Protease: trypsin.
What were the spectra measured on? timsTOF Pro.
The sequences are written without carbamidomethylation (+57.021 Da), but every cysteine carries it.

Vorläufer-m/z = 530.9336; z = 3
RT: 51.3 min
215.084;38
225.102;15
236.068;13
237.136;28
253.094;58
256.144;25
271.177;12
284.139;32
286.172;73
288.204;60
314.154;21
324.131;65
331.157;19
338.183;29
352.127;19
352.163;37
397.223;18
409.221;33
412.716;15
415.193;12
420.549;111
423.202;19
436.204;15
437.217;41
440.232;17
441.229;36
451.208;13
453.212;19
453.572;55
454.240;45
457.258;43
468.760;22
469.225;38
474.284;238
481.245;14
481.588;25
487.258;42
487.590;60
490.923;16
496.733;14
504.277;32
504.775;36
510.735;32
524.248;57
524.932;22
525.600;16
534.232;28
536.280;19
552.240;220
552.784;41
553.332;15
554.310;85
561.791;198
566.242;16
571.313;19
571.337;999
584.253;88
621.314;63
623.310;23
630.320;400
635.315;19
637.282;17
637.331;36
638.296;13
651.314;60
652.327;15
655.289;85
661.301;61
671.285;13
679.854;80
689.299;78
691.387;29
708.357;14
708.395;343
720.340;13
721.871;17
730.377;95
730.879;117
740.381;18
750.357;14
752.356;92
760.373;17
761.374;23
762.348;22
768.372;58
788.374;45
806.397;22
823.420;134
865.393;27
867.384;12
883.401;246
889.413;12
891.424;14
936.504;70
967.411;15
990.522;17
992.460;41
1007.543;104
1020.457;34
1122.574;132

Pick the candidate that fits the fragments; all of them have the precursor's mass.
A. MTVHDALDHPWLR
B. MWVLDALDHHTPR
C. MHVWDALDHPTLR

A; MTVHDALDHPWLR. How many b and y ions match? 22 for A, 2 for B and 2 for C.

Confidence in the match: 0.99
Fragment annotation: {"y(4)": 571.337, "y(10)^2": 630.320, "y(5)": 708.395, "b(8)": 883.401, "y(3)": 474.284, "y(9)^2": 561.791, "y(6)": 823.420, "y(9)": 1122.574, "y(12)^2+i": 730.879, "y(10)^3": 420.549, "y(8)": 1007.543, "y(12)^2": 730.377, "b(5)": 584.253, "y(4)-NH3": 554.310, "b(6)": 655.289, "y(11)^2": 679.854, "y(4)^2": 286.172, "y(7)": 936.504, "internal HDA": 324.131, "y(10)-H2O^2": 621.314, "y(2)": 288.204, "y(12)^3+i": 487.590, "b(7)": 768.372, "internal HD": 253.094, "y(11)^3": 453.572, "y(3)-NH3": 457.258, "y(12)^3": 487.258, "internal HDAL": 437.217, "a(9)": 992.460, "y(9)-H2O^2": 552.784, "b(2)-H2O": 215.084, "b(4)": 469.225, "internal VHD": 352.163, "y(8)^2+i": 504.775, "a(4)": 441.229, "b(9)": 1020.457, "internal PW": 284.139, "b(9)^2": 510.735, "y(8)^2": 504.277, "internal TVH": 338.183, "internal VH": 237.136, "b(8)-H2O": 865.393, "internal PW-CO": 256.144, "y(7)^2": 468.760, "p-H2O^3": 524.932, "y(6)-NH3": 806.397, "b(3)-H2O": 314.154, "internal VHDA": 423.202, "internal TVHD": 453.212, "a(7)": 740.381, "internal PWL": 397.223, "y(12)-NH3^2": 721.871, "y(8)-NH3": 990.522, "b(6)-H2O": 637.282, "b(5)-H2O": 566.242, "b(7)-H2O": 750.357, "y(2)-NH3": 271.177}